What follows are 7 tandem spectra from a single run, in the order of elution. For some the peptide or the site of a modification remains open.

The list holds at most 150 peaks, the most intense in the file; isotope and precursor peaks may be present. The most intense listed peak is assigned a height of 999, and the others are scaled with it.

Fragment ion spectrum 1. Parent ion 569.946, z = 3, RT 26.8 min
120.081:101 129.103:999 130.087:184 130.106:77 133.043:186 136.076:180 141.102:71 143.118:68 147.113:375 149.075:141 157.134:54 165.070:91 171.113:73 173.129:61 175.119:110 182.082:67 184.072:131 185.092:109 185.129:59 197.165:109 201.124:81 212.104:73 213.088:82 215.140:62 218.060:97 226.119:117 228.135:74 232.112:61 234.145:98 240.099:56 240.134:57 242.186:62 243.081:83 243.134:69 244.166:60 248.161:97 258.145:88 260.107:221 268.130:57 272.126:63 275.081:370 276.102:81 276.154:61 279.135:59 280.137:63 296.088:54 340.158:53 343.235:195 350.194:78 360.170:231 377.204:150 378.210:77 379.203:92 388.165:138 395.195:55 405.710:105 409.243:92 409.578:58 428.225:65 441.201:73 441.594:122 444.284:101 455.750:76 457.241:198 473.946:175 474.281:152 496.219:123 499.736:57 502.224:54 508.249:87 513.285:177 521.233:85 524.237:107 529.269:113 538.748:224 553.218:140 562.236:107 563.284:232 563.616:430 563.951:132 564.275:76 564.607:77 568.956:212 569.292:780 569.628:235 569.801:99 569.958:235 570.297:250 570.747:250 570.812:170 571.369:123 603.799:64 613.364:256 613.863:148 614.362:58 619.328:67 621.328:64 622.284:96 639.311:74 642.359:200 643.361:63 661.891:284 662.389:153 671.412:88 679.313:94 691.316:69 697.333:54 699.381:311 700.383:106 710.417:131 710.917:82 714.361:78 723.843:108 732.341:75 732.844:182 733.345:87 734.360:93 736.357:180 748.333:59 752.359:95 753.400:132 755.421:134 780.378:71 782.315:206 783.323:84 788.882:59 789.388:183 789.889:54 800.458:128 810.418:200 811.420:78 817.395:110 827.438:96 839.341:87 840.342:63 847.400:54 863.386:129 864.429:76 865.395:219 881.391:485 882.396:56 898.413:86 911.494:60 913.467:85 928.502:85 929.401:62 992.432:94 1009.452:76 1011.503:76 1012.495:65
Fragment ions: 129.103: y1-H2O+; 130.087: y1-NH3+; 130.106: y1-H2O+ M+1; 133.043: imm C(cam); 136.076: imm Y; 147.113: y1+; 234.145: y2+; 350.194: y6++; 388.165: int(C[Carbamidomethyl]VQ); 405.710: y7-NH3++; 428.225: y3+; 496.219: b8-H2O++; 529.269: y4+; 622.284: b5+; 642.359: y5+; 643.361: y5+ M+1; 699.381: y6+; 700.383: y6+ M+1; 782.315: b6+; 783.323: b6+ M+1; 810.418: y7-NH3+; 811.420: y7-NH3+ M+1; 827.438: y7+; 881.391: b7+; 882.396: b7+ M+1; 1009.452: b8+
Rank 1: KYNTDC[Carbamidomethyl]VQGLTH[Carbamidomethyl]SK (probable, 90%)
Formula: C71H114N22O25S | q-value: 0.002

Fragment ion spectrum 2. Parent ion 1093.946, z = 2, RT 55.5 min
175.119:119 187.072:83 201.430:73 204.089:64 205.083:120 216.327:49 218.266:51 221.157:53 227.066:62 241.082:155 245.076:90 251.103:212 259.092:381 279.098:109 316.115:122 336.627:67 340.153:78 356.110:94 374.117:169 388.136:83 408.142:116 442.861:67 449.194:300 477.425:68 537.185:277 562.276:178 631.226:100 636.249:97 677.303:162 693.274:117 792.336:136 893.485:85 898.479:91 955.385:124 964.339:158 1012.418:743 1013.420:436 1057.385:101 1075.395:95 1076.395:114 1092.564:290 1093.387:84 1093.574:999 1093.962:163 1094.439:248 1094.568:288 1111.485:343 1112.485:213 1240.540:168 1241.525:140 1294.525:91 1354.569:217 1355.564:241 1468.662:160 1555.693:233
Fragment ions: 175.119: y1+; 227.066: b2-H2O+; 241.082: int(EE-H2O); 245.076: b2+; 251.103: int(YD-CO); 259.092: int(EE); 279.098: int(YD); 356.110: b3-H2O+; 374.117: b3+; 388.136: int(EEE); 449.194: y4+; 562.276: y5+; 677.303: y6+; 792.336: y7+; 955.385: y8+; 1012.418: y9+; 1013.420: y9+ M+1; 1076.395: b9+; 1111.485: y10+; 1112.485: y10+ M+1; 1240.540: y11+; 1355.564: y12+; 1468.662: y13+; 1555.693: y14+
Rank 1: EDEEESLN[Deamidated]EVGYDDIGGC[Carbamidomethyl]R (probable, 85%)
Formula: C87H131N23O41S | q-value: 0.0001

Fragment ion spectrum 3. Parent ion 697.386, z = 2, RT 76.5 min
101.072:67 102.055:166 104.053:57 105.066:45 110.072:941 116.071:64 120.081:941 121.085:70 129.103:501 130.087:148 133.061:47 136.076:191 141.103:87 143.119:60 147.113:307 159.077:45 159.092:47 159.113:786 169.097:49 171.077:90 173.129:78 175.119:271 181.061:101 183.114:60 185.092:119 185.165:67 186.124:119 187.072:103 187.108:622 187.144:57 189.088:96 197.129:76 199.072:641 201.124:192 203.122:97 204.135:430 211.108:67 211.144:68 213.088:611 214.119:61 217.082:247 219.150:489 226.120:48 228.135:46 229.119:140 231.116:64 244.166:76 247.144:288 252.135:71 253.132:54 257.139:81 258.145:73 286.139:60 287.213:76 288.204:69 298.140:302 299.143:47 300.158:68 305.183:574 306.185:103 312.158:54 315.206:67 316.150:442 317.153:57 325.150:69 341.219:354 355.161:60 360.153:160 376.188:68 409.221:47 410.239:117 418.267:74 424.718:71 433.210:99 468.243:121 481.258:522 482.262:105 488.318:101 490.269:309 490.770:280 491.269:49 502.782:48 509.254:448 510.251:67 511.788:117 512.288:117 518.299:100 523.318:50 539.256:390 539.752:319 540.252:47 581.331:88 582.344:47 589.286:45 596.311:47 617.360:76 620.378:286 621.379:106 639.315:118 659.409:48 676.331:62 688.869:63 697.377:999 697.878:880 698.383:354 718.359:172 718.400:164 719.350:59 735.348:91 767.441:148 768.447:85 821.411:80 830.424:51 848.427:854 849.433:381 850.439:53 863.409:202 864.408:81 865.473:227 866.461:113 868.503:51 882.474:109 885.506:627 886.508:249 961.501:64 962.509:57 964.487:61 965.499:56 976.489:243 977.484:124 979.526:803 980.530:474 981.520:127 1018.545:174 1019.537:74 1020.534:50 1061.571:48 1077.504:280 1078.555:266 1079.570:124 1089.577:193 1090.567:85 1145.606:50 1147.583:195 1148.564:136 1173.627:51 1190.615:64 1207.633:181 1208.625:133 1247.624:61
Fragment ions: 101.072: imm Q; 102.055: imm E; 110.072: imm H; 120.081: imm F; 121.085: imm F M+1; 129.103: y1-H2O+; 130.087: y1-NH3+; 147.113: y1+; 186.124: y2-H2O+; 187.108: y2-NH3+; 197.129: a2+; 204.135: y2+; 305.183: y3+; 306.185: y3+ M+1; 355.161: b3-NH3+; 418.267: y4+; 468.243: int(PEQL); 481.258: a4+; 482.262: a4+ M+1; 502.782: y9-H2O++; 509.254: b4+; 511.788: y9++; 512.288: y9++ M+1; 581.331: int(PEQLI); 589.286: b5-NH3+; 659.409: y6+; 688.869: precursor-NH3++; 697.377: precursor++; 697.878: precursor++ M+1; 698.383: precursor++ M+2; 735.348: b6+; 863.409: b7+; 864.408: b7+ M+1; 885.506: y8+; 886.508: y8+ M+1; 976.489: b8+; 977.484: b8+ M+1; 1089.577: b9+; 1190.615: b10+
Rank 1: Q[Ammonia-loss]LFHPEQLITGK (favoured, 70%)

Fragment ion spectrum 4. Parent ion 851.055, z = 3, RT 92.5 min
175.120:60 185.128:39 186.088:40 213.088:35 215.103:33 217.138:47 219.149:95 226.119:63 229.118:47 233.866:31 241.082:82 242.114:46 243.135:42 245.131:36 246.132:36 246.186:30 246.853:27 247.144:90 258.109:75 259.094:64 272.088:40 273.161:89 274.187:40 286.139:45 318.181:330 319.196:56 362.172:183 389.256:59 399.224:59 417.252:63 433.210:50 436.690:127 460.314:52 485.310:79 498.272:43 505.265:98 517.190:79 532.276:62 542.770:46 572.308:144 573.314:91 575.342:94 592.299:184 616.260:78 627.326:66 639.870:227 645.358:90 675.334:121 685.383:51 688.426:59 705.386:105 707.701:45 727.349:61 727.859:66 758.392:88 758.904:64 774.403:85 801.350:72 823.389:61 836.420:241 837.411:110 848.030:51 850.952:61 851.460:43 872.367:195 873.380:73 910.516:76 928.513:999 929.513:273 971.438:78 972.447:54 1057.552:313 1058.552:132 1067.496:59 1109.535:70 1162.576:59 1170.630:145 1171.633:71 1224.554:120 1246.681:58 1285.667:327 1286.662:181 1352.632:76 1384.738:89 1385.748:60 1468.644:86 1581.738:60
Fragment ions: 258.109: b2+; 286.139: int(DVA); 319.196: y3+; 399.224: int(AVLD); 505.265: y5+; 517.190: b5+; 592.299: y6+; 616.260: b6+; 705.386: y7+; 801.350: b8+; 836.420: y8+; 872.367: b9+; 971.438: b10+; 972.447: b10+ M+1; 1067.496: b11-NH3+; 1109.535: y10+; 1224.554: y11+; 1352.632: y13+
Rank 1: [Carbamidomethyl]-AEGSDVANAVLDGADC[Carbamidomethyl]IMLSGETAK (favoured, 65%)

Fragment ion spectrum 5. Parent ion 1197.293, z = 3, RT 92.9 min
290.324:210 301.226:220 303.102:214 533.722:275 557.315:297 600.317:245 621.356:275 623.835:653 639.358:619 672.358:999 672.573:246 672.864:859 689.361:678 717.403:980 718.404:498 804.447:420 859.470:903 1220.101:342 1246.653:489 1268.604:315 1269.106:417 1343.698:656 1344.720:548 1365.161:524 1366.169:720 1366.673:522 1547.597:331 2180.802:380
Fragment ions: 623.835: y12++; 672.358: y13++; 672.864: y13++ M+1; 717.403: y7+; 718.404: y7+ M+1; 804.447: y8+; 859.470: b9+; 1246.653: y12+; 1343.698: y13+; 1344.720: b14+; 1365.161: y26++
Rank 1: GIPPPPQTAPPPPPAPYYFDSGPPPTFSPPPPPGR selected as M+2 (uncertain, 60%)

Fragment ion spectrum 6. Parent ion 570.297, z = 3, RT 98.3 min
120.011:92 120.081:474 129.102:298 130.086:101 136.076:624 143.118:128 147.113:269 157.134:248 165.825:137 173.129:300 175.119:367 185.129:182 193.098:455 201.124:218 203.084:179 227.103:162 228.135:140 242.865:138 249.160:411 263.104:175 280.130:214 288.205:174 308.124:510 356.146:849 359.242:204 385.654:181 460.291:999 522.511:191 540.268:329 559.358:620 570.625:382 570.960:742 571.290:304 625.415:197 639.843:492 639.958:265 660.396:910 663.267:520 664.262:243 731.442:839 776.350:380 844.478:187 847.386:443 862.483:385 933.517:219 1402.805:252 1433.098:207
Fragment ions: 136.076: imm Y; 157.134: int(IA-CO); 173.129: int(TV-CO); 175.119: y1+; 185.129: int(IA); 193.098: a1+; 201.124: int(TV); 203.084: int(AM); 227.103: int(PE); 280.130: a2+; 288.205: y2+; 308.124: b2+; 356.146: int(PEE); 359.242: y3+; 460.291: y4+; 540.268: int(PEEIA); 559.358: y5+; 663.267: b5+; 731.442: y7+; 776.350: b6+; 844.478: y8-H2O+; 847.386: b7+; 862.483: y8+; 933.517: y9+
Rank 1: [Carbamidomethyl]-YSPEEIAMATVTALR (favoured, 70%)

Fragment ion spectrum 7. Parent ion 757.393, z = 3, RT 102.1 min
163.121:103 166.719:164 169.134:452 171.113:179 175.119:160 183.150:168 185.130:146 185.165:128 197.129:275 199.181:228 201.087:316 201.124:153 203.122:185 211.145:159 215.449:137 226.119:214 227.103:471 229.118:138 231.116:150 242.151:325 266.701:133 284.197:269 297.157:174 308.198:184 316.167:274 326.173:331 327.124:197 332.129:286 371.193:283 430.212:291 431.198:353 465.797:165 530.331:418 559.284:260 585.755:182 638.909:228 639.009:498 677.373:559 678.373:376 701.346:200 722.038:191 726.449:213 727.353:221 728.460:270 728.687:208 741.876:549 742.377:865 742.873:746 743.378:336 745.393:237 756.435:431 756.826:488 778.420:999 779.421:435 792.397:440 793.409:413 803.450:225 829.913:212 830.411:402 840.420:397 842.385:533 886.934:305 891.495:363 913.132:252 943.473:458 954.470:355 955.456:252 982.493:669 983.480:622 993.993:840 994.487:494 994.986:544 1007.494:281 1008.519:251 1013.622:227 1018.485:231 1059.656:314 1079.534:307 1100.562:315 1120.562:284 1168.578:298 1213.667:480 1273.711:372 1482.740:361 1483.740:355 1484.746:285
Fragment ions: 171.113: b2+; 175.119: y1+; 284.197: b3+; 677.373: y6+; 678.373: y6+ M+1; 778.420: y7+; 779.421: y7+ M+1; 891.495: y8+; 943.473: y18++; 993.993: y19++; 994.487: y19++ M+1; 994.986: y19++ M+2
Rank 1: LGITNLC[Carbamidomethyl]VIGGDGSLTGANLFR with a sodium ion in place of a proton (+21.982 Da); the site is not settled (uncertain, 40%)

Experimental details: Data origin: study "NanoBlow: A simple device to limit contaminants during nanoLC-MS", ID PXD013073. organism=Mus musculus. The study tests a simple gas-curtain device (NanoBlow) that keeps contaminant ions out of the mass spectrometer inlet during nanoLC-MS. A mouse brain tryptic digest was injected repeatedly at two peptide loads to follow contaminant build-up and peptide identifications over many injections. Whole mouse brain lysed in SDC, reduced/alkylated, trypsin digested, HLB-SPE cleanup; Easy-nLC 1000 with 7 cm C18-AQ column, 12 or 120 min gradients, Q Exactive positive mode, top-15 DDA HCD. Recorded for this sample: material: brain tryptic digest; dose: 100 ng peptide injected. Peptides were produced with trypsin as the protease. Data were collected with HCD fragmentation on Q Exactive.